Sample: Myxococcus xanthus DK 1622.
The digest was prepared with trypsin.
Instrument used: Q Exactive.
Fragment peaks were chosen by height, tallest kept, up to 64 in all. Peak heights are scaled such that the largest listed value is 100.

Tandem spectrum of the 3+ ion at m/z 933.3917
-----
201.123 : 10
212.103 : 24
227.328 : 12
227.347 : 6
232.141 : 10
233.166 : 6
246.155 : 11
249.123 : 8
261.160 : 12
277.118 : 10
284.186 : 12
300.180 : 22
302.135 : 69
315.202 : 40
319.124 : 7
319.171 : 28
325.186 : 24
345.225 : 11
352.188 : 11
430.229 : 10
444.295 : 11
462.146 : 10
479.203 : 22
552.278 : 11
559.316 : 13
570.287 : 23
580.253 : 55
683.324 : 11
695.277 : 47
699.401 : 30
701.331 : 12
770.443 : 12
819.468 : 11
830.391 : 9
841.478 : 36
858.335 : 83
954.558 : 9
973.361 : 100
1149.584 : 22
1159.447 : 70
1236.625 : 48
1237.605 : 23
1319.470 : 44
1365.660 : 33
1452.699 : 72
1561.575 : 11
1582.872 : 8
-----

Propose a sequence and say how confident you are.
TGSPNLMFLFEGGGAC(+57.02)WDYDTC(+57.02)SGR
P(correct): 99%

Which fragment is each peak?
  232.141 y2
  319.171 y3
  479.203 y4
  580.253 y5
  695.277 y6
  858.335 y7
  973.361 y8
  1159.447 y9
  1319.470 y10
  1561.575 y14
  570.287 b6
  701.331 b7
  1237.605 b11
  552.278 b6-H2O
  683.324 b7-H2O
  830.391 b8-H2O
  212.103 PN internal
  233.166 FL-CO internal
  249.123 FE-CO internal
  261.160 FL internal
  277.118 FE internal
  325.186 PNL internal
  462.146 C(+57.02)WD internal
Probable co-eluting peptide: SVDISESSNEFLDVVAR, 2+, precursor 933.96. Ions: y2 246.155, b3 302.135, y3 345.225, y4 444.295, y5 559.316, y7 819.468, y10 1149.584, y11 1236.625, y12 1365.660, y13 1452.699